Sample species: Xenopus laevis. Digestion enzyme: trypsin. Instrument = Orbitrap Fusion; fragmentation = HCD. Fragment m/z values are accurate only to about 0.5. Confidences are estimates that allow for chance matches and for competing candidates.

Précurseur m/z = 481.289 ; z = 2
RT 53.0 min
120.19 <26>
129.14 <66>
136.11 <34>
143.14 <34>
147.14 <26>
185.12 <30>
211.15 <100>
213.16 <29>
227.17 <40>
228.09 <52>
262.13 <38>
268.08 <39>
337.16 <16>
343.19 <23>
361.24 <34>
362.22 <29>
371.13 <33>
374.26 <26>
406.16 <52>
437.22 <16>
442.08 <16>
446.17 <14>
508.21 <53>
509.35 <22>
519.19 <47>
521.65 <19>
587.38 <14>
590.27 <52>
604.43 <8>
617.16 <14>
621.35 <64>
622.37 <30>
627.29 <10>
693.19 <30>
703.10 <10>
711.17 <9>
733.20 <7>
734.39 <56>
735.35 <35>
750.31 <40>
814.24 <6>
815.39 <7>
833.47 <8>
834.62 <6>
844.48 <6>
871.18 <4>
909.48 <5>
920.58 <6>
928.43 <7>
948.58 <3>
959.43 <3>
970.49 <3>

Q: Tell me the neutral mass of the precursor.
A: From (m/z − 1.00728) × 2 we get 960.563 Da.

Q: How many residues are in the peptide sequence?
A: Peptide length = 9 residues.

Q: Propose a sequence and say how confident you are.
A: GAVIIFVDK
Estimated confidence: near certain
Not ruled out: n/a

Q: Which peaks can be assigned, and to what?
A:
120.19: imm. F
129.14: b2 or y1-H2O
147.14: y1
228.09: b3
262.13: y2
343.19: y3-H2O
361.24: y3
508.21: y4
509.35: y4 13C
621.35: y5
622.37: y5 13C
734.39: y6
815.39: b8
833.47: y7

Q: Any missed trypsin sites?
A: None.

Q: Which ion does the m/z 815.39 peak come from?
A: The identity of the m/z 815.39 peak is b8: the first 8 residues (GAVIIFVD), charge 1+.